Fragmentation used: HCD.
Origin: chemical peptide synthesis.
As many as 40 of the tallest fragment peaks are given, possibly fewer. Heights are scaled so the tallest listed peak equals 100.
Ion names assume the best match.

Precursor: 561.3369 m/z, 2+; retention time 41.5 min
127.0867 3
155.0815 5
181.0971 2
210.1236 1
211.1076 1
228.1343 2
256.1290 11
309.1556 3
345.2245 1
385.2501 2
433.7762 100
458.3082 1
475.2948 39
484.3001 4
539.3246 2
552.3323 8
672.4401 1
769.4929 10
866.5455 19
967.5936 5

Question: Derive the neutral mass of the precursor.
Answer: 1120.659 Da [(m/z − 1.00728) × 2].

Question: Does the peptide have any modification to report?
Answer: Nope.

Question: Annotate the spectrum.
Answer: {"y8 2+": 433.7762, "y9-H2O 2+": 475.2948, "y8": 866.5455, "b3": 256.1290, "y7": 769.4929, "prec-H2O 2+": 552.3323, "b2": 155.0815, "y9": 967.5936, "y9 2+": 484.3001, "a2": 127.0867, "y7 2+": 385.2501, "a3": 228.1343, "y3": 345.2245, "y6": 672.4401, "y4": 458.3082}

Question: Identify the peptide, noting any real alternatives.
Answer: GPTPPTLLGIR (99%)

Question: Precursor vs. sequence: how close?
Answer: The m/z calculates to 561.3375, so the error is -1.1 ppm.